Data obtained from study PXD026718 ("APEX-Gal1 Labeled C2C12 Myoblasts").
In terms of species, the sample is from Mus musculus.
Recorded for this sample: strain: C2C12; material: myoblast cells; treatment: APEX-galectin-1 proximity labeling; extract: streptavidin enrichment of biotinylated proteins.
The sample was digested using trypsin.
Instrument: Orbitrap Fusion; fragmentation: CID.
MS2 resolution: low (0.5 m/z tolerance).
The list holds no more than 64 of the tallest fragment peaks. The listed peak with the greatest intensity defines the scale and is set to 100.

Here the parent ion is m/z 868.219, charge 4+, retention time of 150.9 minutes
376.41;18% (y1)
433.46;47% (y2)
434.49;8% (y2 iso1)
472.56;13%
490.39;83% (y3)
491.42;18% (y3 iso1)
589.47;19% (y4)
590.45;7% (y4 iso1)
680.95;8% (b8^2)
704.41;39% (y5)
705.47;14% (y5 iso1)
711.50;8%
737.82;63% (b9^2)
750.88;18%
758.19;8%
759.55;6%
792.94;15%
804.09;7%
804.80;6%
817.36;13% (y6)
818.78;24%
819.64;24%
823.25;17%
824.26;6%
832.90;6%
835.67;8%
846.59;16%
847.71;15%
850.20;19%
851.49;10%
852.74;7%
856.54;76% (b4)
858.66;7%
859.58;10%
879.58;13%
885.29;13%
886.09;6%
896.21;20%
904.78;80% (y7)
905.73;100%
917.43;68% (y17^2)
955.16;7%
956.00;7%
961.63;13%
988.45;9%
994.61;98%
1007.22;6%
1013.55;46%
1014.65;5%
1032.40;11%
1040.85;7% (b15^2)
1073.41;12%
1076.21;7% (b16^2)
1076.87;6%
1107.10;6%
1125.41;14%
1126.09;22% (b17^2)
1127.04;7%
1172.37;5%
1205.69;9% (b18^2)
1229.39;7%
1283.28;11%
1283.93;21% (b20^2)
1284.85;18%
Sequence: [TMT6plex]-GPDK[TMT6plex]DIEFIYTAPSSAVC[Carbamidomethyl]GVSLDVGGK[TMT6plex] - high
Modified residues: a TMT 6/10/11-plex tag on the N-terminus, a TMT 6/10/11-plex tag on K4, carbamidomethylation on C18 and a TMT 6/10/11-plex tag on K27 | Elemental formula: C146[13C]12H252N33[15N]3O48S | Calculated mass: 3468.8419 Da | Explained intensity: 48% | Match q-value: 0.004 | Measured neutral mass: 3468.847 Da | Residues whose order the peaks leave open: G1-K4, D5-F8, T11-S15, G19-V20